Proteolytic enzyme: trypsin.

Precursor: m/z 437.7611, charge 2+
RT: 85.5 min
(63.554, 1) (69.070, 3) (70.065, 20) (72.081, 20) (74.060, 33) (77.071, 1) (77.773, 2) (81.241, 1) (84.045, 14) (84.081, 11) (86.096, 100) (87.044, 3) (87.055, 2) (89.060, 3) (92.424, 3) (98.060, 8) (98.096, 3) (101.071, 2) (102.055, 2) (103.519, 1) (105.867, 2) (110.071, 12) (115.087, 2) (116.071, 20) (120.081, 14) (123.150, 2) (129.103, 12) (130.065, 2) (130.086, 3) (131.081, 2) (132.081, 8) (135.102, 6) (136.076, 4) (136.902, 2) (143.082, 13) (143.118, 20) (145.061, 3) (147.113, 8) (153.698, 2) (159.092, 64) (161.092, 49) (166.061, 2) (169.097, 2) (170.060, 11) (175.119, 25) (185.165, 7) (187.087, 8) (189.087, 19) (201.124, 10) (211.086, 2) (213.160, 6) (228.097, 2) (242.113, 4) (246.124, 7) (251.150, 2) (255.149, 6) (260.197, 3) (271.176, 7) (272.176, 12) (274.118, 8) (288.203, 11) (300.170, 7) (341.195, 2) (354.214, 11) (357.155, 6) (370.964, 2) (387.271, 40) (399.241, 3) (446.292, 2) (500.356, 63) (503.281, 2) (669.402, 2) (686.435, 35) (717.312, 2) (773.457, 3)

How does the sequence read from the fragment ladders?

Precursor record: m/z 437.7611 | charge 2+ | neutral mass 873.508 Da.

In the y series, reading runs from the C-terminus and begins at water plus a proton (19.018):
y1 175.119: +156.101 = R
y2 288.203: +113.084 = L/I
y3 387.271: +99.068 = V
y4 500.356: +113.085 = L/I
y5 686.435: +186.079 = W
MH+ exceeds the last y ion by 188.08, corresponding to a gap (could be G + M, or S + T, in either order)

So far the sequence reads [188.08 Da]WLVLR, with masses in place of the unread parts. Read L as L or I.

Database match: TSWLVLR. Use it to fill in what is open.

TS accounts for the 188.08 gap (calc. 188.080).
The peptide's calculated mass is 873.507 Da.

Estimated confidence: near certain
Peak identities: 72.08 (immonium V), 74.06 (a1), 86.10 (immonium L/I), 159.09 (immonium W), 161.09 (a2), 175.12 (y1), 185.17 (internal LV-CO), 189.09 (b2), 213.16 (internal LV), 246.12 (internal SW-CO), 271.18 (y2-NH3), 272.18 (internal WL-CO), 274.12 (internal SW), 288.20 (y2), 300.17 (internal WL), 357.16 (b3-H2O), 387.27 (y3), 399.24 (internal WLV), 500.36 (y4), 669.40 (y5-NH3), 686.44 (y5)